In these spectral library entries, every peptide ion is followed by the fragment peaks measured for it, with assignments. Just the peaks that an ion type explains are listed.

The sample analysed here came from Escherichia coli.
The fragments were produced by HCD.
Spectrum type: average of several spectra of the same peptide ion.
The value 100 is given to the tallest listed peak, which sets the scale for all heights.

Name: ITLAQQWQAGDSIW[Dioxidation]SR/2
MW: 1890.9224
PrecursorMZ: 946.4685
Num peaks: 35
101.0710 16 immonium Q
175.1194 26 y1
187.1443 10 a2
197.1288 22 b2-H2O
215.1393 31 b2
262.1501 19 y2
286.1759 18 int TLA
310.2127 60 b3-H2O
313.1860 21 int LAQ
328.1614 10 int AQQ
328.2250 11 b3
399.2568 25 b4
414.2333 11 int TLAQ
463.1916 13 y3-NH3
480.2190 27 y3
527.3212 14 b5
638.3393 9 b6-NH3
655.3791 14 b6
680.3372 52 y5
738.8430 13 y12-NH3++
795.3589 11 y6
841.4497 10 b7
852.3826 75 y7
923.4242 100 y8
937.9565 14 p-NH3++
969.5055 12 b8
1034.4547 11 y9-NH3
1035.4714 13 y9-NH3 13C
1051.4824 71 y9
1237.5562 90 y10
1348.6097 15 y11-NH3
1365.6121 41 y11
1493.6716 16 y12
1494.6681 19 y12 13C
1564.6917 11 y13
Reliability: 0.99

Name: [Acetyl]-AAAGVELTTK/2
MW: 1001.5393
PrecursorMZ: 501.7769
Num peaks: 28
102.0553 9 immonium E
115.0870 16 int AA-CO
129.1023 79 y1-H2O
130.0864 28 y1-NH3
143.0816 12 int AA
147.1129 34 y1
157.0972 100 a2
167.0815 28 b2-H2O
185.0922 79 b2
215.1383 17 int LT
228.1344 9 a3
238.1183 5 b3-H2O
243.1347 4 int EL
248.1609 12 y2
256.1302 11 b3
286.1413 6 int GVE
313.1515 12 b4
349.2089 21 y3
357.1774 7 int AGVE
412.2213 3 b5
462.2964 14 y4
573.3268 7 y5-H2O
591.3394 22 y5
690.4041 11 y6
747.4234 59 y7
800.4517 5 y8-H2O
818.4623 81 y8
889.4972 12 y9
Reliability: 0.99

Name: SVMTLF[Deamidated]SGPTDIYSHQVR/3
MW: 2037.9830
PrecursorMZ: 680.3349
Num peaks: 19
101.0711 23 immonium Q
104.0532 37 immonium M
110.0712 14 immonium H
120.0814 46 immonium F
136.0753 16 immonium Y
159.1128 100 a2
175.1192 29 y1
187.1077 50 b2
401.1848 14 b4-H2O
608.3059 24 y10++
626.3361 27 y5
636.8165 41 y11++
754.3708 55 y13++
789.4028 47 y6
810.9089 13 y14++
861.4301 18 y15++
902.4736 20 y7
1017.5164 24 y8
1272.6371 16 y11
Reliability: 0.99